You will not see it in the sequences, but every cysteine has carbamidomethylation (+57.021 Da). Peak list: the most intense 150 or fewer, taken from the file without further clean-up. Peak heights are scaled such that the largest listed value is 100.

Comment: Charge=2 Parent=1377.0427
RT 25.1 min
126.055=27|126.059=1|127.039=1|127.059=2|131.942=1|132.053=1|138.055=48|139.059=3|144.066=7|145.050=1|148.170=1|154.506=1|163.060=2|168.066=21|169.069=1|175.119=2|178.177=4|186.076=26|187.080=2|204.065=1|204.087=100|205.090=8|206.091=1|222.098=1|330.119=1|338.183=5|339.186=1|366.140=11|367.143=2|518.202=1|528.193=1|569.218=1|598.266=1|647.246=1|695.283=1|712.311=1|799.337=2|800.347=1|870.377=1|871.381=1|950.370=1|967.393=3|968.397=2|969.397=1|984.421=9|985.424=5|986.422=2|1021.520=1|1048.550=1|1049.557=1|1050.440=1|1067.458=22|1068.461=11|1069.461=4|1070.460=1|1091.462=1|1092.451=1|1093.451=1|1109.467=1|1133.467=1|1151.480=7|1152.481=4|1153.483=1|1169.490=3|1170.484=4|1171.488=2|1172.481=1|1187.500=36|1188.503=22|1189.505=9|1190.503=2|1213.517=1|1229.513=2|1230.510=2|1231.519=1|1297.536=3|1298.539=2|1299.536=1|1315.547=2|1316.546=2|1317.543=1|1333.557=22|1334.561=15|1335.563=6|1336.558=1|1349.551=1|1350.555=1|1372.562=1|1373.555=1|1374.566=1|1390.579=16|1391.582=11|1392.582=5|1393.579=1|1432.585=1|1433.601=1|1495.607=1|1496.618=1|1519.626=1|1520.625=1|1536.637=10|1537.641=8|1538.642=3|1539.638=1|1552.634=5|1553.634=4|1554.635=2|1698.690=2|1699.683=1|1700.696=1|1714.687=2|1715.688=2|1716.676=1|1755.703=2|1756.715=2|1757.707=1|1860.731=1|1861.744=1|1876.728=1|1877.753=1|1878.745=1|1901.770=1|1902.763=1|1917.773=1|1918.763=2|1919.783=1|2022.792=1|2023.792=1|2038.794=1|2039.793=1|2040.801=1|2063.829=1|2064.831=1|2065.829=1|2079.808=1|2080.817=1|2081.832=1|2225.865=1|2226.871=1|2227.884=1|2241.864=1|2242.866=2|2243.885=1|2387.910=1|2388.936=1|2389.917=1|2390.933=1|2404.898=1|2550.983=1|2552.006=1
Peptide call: N(+1768.64)ASNMEYR (good)
Molecular formula: C107H173N17O64S
Monoisotopic mass: 2752.0526 Da
Bond coverage: 4 of 7
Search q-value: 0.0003
Precursor neutral mass: 2752.071 Da
Labelled peaks:
| m/z | ion |
|---|---|
| 138.055 | oxonium HexNAc fragment |
| 139.059 | oxonium HexNAc fragment M+1 |
| 144.066 | oxonium HexNAc fragment |
| 168.066 | oxonium HexNAc-2H2O |
| 169.069 | oxonium HexNAc-2H2O M+1 |
| 175.119 | y1 |
| 186.076 | oxonium HexNAc-H2O |
| 187.080 | oxonium HexNAc-H2O M+1 |
| 204.087 | oxonium HexNAc |
| 205.090 | oxonium HexNAc M+1 |
| 206.091 | oxonium HexNAc M+2 |
| 338.183 | y2 |
| 339.186 | y2 M+1 |
| 366.140 | oxonium HexHexNAc |
| 367.143 | oxonium HexHexNAc M+1 |
| 528.193 | oxonium Hex2HexNAc |
| 799.337 | y6 |
| 800.347 | y6 M+1 |
| 870.377 | y7 |
| 871.381 | y7 M+1 |
| 984.421 | Y0 |
| 985.424 | Y0 M+1 |
| 986.422 | Y0 M+2 |
| 1187.500 | Y1 |
| 1188.503 | Y1 M+1 |
| 1189.505 | Y1 M+2 |
| 1190.503 | Y1 M+3 |
| 1333.557 | Y1+Fuc |
| 1334.561 | Y1+Fuc M+1 |
| 1335.563 | Y1+Fuc M+2 |
| 1336.558 | Y1+Fuc M+3 |
| 1390.579 | Y2 |
| 1391.582 | Y2 M+1 |
| 1392.582 | Y2 M+2 |
| 1393.579 | Y2 M+3 |
| 1536.637 | Y2+Fuc |
| 1537.641 | Y2+Fuc M+1 |
| 1538.642 | Y2+Fuc M+2 |
| 1539.638 | Y2+Fuc M+3 |
| 1552.634 | Y3 |
| 1553.634 | Y3 M+1 |
| 1554.635 | Y3 M+2 |
| 1714.687 | Y4 |
| 1715.688 | Y4 M+1 |
| 1876.728 | Y5 |

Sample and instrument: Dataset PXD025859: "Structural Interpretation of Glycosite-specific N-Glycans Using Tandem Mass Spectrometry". The study develops StrucGP, an algorithm for interpreting site-specific N-glycan structures on intact glycopeptides from tandem mass spectra. Intact glycopeptides from mouse brain, Drosophila cells and a mixture of four standard glycoproteins were analysed, using different combinations of desalting and enrichment columns and exoglycosidase digestions (sialidase, fucosidase, hexosaminidase, galactosidase) to validate the structure assignments. Enzyme: trypsin. Spectra from Orbitrap Fusion Lumos, fragmentation method HCD.